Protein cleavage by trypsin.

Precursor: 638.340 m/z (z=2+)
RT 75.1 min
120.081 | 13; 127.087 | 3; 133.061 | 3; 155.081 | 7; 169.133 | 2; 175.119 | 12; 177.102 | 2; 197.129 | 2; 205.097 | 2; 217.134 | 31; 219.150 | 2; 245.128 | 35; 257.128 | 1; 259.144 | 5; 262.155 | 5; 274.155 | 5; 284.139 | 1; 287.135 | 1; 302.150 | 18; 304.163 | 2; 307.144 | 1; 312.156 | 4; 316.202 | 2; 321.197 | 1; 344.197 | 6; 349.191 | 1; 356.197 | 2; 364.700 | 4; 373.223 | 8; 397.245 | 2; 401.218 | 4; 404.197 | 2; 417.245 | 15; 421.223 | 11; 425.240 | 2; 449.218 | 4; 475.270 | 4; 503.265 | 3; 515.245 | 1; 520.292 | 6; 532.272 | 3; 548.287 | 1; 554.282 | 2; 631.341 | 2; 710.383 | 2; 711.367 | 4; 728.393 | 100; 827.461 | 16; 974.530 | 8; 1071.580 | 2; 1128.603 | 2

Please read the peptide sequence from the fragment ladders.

Precursor m/z 638.340 at 2+ works out to 1274.665 Da neutral mass.

y series from the C-terminal end, starting value H2O + H+ (19.018):
y1 175.119: +156.101 = R
y2 304.163: +129.044 = E
y3 417.245: +113.082 = L/I
y4 532.272: +115.027 = D
y5 631.341: +99.069 = V
y6 728.393: +97.052 = P
y7 827.461: +99.068 = V
y8 974.530: +147.069 = F
y9 1071.580: +97.050 = P
y10 1128.603: +57.023 = G
What is left from the last y ion to MH+: 147.07 = F

Reading from the N-terminal end, the b series starts at a proton (1.007):
b2 205.097: +204.090 = a gap, perhaps F + G
b3 302.150: +97.053 = P
b4 449.218: +147.068 = F
b5 548.287: +99.069 = V

The assignment is FGPFVPVDLER, and calculation gives its mass as 1274.666 Da. The ladders do not distinguish L from I.

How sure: 99%
Labelled peaks: imm F at 120.081; int. GP-28 at 127.087; int. GP at 155.081; int. VP-28 at 169.133; y1 at 175.119; a2 at 177.102; int. VP at 197.129; b2 at 205.097; int. PF-28 at 217.134; int. PF at 245.128; a3 at 274.155; b3-18 at 284.139; y2-17 at 287.135; b3 at 302.150; y2 at 304.163; int. PVD at 312.156; int. PFV at 344.197; y6^2 at 364.700; int. GPFV at 401.218; y3 at 417.245; a4 at 421.223; int. PVDL at 425.240; b4 at 449.218; y4-17 at 515.245; a5 at 520.292; y4 at 532.272; b5 at 548.287; int. PVDLE at 554.282; y5 at 631.341; y6-18 at 710.383; y6-17 at 711.367; y6 at 728.393; y7 at 827.461; y8 at 974.530; y9 at 1071.580; y10 at 1128.603